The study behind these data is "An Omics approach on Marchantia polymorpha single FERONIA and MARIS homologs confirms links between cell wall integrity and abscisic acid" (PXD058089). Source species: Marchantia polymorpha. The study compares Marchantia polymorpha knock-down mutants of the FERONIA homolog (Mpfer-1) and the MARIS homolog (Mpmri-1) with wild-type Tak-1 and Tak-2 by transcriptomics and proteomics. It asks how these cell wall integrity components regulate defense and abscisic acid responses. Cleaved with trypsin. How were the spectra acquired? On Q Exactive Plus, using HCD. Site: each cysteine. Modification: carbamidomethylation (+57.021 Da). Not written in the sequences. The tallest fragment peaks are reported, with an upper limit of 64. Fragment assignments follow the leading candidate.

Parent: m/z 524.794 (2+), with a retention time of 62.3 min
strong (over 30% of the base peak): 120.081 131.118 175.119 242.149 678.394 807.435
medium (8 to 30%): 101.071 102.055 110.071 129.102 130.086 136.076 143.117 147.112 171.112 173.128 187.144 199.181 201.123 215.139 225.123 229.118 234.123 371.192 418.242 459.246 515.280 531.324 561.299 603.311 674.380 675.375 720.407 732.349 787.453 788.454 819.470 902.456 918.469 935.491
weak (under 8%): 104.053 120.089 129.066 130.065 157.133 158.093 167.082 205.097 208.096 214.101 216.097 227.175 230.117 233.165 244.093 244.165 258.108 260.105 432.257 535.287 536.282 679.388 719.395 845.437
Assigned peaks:
y1	175.119
y4	418.242
y5	531.324
y6	678.394
y7	807.435
y8	935.491
b2	242.149
b3	371.192
y1-17	158.093
y8-17	918.469
y8-18(2+)	459.246
b2-17	225.123
internal-LG-28	143.117
internal-LG	171.112
internal-QE	258.108
imm. Q	101.071
imm. E	102.055
imm. F	120.081
Candidate: LQEFLGSVR [0.99]
Modified residues: none
Molecular formula: C47H77N13O14
Matched intensity: 49%
Backbone bonds with an ion: 6 of 8
Observed mass: 1047.573 Da